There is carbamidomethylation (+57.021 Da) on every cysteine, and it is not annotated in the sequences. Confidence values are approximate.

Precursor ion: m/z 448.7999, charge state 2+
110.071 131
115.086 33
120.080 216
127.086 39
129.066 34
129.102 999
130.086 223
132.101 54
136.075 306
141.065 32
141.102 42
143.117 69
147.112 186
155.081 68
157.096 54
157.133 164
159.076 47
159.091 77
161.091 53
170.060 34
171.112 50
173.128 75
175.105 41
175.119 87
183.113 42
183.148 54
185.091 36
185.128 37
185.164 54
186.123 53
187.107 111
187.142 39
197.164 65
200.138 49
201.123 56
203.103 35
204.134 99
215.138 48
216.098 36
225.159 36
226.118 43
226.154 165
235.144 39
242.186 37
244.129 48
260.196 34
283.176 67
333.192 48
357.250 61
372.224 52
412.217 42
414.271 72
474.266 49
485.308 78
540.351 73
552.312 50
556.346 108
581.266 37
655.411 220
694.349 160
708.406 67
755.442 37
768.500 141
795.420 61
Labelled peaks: y1 132.101, b2-NH3 225.159, b2 242.186, y2 260.196, y3 357.250, y4 414.271, y5 485.308, b6 540.351, y6 556.346, y7 655.411, y8 768.500
Interpretation: KLVAAGPKL
Estimated probability: 99%
Alternative assignments: -
Modifications: none
Theoretical neutral mass: 895.5855 Da
Error: -0.3 ppm
Backbone bonds with an ion: 8 of 8
Neutral mass: 895.585 Da
Order taken from the database: none

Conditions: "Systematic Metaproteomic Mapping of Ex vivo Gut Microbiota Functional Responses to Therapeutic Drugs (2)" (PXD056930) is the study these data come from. Conditions of this sample: organism: human gut metagenome; material: feces (ex vivo cultured gut microbiota). Digestion: trypsin. Spectra were acquired by HCD fragmentation; the instrument was Orbitrap Exploris 480.